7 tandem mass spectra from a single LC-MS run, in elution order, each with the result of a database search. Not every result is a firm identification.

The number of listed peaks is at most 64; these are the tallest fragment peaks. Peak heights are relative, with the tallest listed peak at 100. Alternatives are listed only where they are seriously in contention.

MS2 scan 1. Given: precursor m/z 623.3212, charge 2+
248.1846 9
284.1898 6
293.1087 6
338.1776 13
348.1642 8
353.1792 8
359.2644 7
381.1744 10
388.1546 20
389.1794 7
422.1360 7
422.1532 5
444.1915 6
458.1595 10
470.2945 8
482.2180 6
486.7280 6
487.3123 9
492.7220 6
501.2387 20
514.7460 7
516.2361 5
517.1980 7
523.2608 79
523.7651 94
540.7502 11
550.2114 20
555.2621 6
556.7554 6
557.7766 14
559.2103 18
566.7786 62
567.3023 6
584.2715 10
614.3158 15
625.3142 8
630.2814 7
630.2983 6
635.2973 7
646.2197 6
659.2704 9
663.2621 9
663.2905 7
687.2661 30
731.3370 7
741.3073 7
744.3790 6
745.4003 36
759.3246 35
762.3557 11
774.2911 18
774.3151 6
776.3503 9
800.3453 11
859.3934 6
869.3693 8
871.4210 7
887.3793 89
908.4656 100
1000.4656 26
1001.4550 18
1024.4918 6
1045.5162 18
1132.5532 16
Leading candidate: ISHYEEQLVK
Certainty: 99%
Elemental formula: C56H88N14O18 | Explained intensity: 71%
Ions assigned: 908.4656 = y7; 523.7651 = y8^2 isotope; 887.3793 = b7; 523.2608 = y8^2; 566.7786 = y9^2; 745.4003 = y6; 759.3246 = b6; 1000.4656 = b8; 550.2114 = internal-YEEQ; 388.1546 = internal-SHY; 501.2387 = b4; 1045.5162 = y8; 559.2103 = internal-HYEE; 1132.5532 = y9; 614.3158 = prec-H2O^2; 557.7766 = y9-H2O^2; 338.1776 = b3; 487.3123 = y4; 869.3693 = b7-H2O; 470.2945 = y4-NH3; 359.2644 = y3; 741.3073 = b6-H2O; 630.2814 = b5; 514.7460 = y8-NH3^2; 517.1980 = internal-SHYE; 293.1087 = internal-YE; 444.1915 = b7^2; 422.1532 = internal-YEE

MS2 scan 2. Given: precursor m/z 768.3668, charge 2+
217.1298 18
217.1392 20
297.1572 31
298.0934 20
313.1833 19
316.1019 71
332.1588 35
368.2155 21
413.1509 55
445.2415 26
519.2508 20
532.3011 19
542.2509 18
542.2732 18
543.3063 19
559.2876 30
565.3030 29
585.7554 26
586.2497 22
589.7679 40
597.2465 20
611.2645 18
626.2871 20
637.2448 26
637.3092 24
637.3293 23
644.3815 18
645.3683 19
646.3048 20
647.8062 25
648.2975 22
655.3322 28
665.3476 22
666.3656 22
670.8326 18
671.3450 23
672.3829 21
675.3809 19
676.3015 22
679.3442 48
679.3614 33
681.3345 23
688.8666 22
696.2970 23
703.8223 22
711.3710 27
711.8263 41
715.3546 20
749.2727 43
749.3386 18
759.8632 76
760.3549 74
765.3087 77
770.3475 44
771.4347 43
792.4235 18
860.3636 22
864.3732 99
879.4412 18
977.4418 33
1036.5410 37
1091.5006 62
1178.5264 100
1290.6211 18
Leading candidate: LMISNIVQHSPHC[+57.0215]
Certainty: 99%
Elemental formula: C65H106N20O19S2 | Explained intensity: 53%
Ions assigned: 1178.5264 = y10; 864.3732 = y7; 765.3087 = y6; 759.8632 = prec-NH3^2; 316.1019 = y2; 1091.5006 = y9; 413.1509 = y3; 771.4347 = b7; 711.8263 = y12^2; 589.7679 = y10^2; 1036.5410 = b9; 332.1588 = internal-MIS; 977.4418 = y8; 679.3614 = b12^2; 559.2876 = b5; 655.3322 = b6-NH3; 637.2448 = y5; 445.2415 = b4; 637.3092 = y11-H2O^2; 672.3829 = b6; 646.3048 = y11^2; 298.0934 = y2-H2O; 217.1392 = a2; 542.2732 = b5-NH3; 670.8326 = b12-NH3^2

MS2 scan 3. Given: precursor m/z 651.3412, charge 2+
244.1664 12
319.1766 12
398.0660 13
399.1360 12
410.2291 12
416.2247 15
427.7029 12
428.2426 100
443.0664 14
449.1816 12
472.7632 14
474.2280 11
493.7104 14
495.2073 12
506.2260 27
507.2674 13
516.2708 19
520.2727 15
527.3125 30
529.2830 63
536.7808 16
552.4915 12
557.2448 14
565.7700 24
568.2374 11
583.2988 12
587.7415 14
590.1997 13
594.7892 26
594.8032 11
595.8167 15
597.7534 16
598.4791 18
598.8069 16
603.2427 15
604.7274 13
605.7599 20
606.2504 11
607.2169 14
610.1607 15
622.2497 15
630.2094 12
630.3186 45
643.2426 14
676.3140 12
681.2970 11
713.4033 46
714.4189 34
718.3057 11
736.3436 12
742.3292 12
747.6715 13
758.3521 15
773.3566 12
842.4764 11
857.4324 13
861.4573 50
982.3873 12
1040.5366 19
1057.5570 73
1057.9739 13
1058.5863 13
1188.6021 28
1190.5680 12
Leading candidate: IMNT[-18.0106]FSVVPSPK
Certainty: 75%
Other candidates: IMNTFS[-18.0106]VVPSPK 5%
The site of the modification is ambiguous.
Ions assigned (best match): 428.2426 = y4; 1057.5570 = y10; 529.2830 = y10^2; 713.4033 = y7; 527.3125 = y5; 1188.6021 = y11; 1040.5366 = b10-H2O; 758.3521 = b7-NH3; 520.2727 = y10-H2O^2; 857.4324 = b8-NH3; 244.1664 = y2; 676.3140 = b6; 410.2291 = y4-H2O; 594.8032 = y11^2; 842.4764 = y8-H2O

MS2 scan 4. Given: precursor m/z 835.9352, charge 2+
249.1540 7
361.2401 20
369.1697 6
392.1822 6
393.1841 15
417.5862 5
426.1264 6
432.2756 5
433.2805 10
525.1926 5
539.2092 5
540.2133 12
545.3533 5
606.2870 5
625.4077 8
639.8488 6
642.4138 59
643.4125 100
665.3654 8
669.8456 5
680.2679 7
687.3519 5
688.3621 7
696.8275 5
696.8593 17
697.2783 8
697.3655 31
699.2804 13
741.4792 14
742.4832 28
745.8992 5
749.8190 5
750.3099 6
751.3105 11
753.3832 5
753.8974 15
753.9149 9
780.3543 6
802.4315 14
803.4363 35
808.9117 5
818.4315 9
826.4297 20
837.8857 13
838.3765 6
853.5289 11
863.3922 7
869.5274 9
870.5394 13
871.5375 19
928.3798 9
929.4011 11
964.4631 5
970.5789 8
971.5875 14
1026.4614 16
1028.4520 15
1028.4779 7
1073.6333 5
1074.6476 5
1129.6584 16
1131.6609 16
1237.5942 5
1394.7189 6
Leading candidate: AAAGLNQAATELVQASR
Certainty: 60%
Ions assigned: 697.3655 = b8; 802.4315 = y7

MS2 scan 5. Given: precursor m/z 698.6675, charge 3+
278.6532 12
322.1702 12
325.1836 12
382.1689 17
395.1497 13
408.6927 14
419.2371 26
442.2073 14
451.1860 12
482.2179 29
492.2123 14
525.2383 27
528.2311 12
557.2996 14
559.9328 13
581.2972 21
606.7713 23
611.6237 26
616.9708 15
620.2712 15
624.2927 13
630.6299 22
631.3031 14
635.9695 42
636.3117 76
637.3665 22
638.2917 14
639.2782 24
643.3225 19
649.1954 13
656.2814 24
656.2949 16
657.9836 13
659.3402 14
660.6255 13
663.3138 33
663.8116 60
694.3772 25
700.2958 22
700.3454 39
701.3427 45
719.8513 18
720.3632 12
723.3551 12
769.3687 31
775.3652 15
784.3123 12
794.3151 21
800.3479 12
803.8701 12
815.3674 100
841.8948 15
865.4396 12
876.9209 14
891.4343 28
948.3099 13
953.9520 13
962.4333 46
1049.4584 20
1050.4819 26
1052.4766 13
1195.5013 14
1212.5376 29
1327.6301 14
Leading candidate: STGPGQQLIYSFN[+0.9840]GSHFPR
Certainty: 99%
Elemental formula: C94H136N26O29 | Explained intensity: 44%
Ions assigned: 815.3674 = y7; 962.4333 = y8; 635.9695 = y17^3; 700.3454 = y6; 663.3138 = y11^2; 769.3687 = b8; 1212.5376 = y10; 525.2383 = y9^2; 419.2371 = y3; 639.2782 = b7-NH3; 606.7713 = y10^2; 1049.4584 = y9; 643.3225 = y5; 719.8513 = y12^2; 382.1689 = b5-H2O; 656.2949 = b7; 616.9708 = y16^3; 775.3652 = y13-NH3^2; 638.2917 = b7-H2O; 1195.5013 = y10-NH3; 865.4396 = b9-NH3; 278.6532 = y4^2; 322.1702 = y5^2; 528.2311 = b6

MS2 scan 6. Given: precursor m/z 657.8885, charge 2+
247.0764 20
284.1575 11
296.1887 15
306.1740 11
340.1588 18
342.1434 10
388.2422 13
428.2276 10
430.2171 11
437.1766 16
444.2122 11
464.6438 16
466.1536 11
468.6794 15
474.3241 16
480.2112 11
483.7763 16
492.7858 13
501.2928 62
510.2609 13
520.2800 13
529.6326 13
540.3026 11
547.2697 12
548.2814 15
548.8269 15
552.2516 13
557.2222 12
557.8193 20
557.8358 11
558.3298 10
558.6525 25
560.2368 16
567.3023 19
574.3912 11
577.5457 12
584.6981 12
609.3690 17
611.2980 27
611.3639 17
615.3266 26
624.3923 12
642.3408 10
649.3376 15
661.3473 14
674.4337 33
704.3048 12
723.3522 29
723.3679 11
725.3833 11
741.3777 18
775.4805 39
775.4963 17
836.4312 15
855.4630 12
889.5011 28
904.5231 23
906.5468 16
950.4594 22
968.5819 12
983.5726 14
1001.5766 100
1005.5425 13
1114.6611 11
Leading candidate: VTLPETTVTLLK
Certainty: 99%
Elemental formula: C60H107N13O19 | Explained intensity: 31%
Ions assigned: 1001.5766 = y9; 501.2928 = y9^2; 674.4337 = y6; 904.5231 = y8; 775.4963 = y7; 474.3241 = y4; 296.1887 = b3-H2O; 548.8269 = y10-H2O^2; 983.5726 = y9-H2O; 388.2422 = y7^2; 492.7858 = y9-NH3^2; 557.8358 = y10^2; 540.3026 = b5; 1114.6611 = y10

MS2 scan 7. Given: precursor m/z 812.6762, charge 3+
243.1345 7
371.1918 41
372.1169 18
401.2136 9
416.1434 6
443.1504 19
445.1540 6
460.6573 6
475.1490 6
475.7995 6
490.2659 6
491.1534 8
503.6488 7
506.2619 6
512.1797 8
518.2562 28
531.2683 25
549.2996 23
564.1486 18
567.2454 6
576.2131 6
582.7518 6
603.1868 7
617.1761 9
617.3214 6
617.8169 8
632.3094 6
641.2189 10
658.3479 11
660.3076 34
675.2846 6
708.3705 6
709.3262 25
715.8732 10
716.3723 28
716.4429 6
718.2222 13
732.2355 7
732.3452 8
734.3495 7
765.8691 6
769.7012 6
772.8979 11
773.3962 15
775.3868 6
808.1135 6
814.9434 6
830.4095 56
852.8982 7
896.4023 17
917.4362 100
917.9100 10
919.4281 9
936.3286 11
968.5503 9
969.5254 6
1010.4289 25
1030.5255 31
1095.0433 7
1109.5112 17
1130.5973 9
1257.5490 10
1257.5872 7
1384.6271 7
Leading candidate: C[+39.9949]VEAC[+57.0215]EC[+57.0215]NPGFVLSGLEC[+57.0215]VPR
Certainty: 70%
Ions assigned: 917.4362 = y8; 830.4095 = y7; 660.3076 = y5; 1030.5255 = y9; 531.2683 = y4; 443.1504 = b4; 372.1169 = b3; 564.1486 = internal-C[+57.0215]EC[+57.0215]N; 773.3962 = y6; 658.3479 = y12-H2O^2; 772.8979 = y14^2; 715.8732 = y13^2; 401.2136 = internal-PGFV; 603.1868 = b5; 732.2355 = b6; 852.8982 = y15^2

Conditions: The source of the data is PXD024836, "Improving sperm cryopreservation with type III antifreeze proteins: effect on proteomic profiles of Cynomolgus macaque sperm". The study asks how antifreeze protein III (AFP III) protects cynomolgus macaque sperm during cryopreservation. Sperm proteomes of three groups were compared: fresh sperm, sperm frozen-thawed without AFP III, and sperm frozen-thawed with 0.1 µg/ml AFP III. Conditions of this sample: organism: Macaca fascicularis; material: sperm. Digested with trypsin. What were the spectra measured on? timsTOF Pro.